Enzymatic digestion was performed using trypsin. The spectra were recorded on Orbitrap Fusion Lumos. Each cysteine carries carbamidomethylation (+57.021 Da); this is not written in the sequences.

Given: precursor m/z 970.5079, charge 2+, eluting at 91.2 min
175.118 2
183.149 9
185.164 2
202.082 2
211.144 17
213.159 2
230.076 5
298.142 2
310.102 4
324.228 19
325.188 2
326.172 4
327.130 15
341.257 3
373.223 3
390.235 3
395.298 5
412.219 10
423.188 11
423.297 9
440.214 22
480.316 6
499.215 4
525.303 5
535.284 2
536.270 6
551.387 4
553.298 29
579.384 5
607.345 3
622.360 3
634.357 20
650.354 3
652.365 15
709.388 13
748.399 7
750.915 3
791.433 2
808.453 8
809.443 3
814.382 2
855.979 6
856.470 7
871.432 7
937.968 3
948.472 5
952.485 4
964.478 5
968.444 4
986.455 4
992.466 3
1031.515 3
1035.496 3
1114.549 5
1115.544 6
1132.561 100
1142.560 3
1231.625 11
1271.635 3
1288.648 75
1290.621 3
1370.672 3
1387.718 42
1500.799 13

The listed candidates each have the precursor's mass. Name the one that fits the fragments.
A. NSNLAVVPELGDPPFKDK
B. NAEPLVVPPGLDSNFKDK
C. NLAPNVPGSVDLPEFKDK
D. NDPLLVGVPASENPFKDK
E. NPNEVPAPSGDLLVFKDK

Best fit: D
How many b and y ions match? 3 for A, 1 for B, 1 for C, 19 for D and 1 for E.

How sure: near certain, 99%
Fragment ions:
- 183.149: internal-PL-CO
- 185.164: internal-LV-CO
- 202.082: a2
- 211.144: internal-PL
- 213.159: internal-LV
- 230.076: b2
- 310.102: b3-NH3
- 324.228: internal-PLL
- 325.188: internal-GVPA
- 326.172: internal-DPL
- 327.130: b3
- 373.223: internal-PFK
- 390.235: y3
- 412.219: a4
- 423.188: b4-NH3
- 423.297: internal-PLLV
- 440.214: b4
- 480.316: internal-PLLVG
- 499.215: internal-PASEN
- 525.303: a5
- 535.284: b5-H2O
- 536.270: b5-NH3
- 553.298: b5
- 579.384: internal-PLLVGV
- 634.357: y5
- 652.365: b6
- 709.388: b7
- 748.399: y6
- 750.915: y14++
- 791.433: b8-NH3
- 808.453: b8
- 855.979: y16++
- 964.478: y8
- 1035.496: y9
- 1114.549: y10-H2O
- 1115.544: y10-NH3
- 1132.561: y10
- 1231.625: y11
- 1271.635: y12-NH3
- 1288.648: y12
- 1387.718: y13
- 1500.799: y14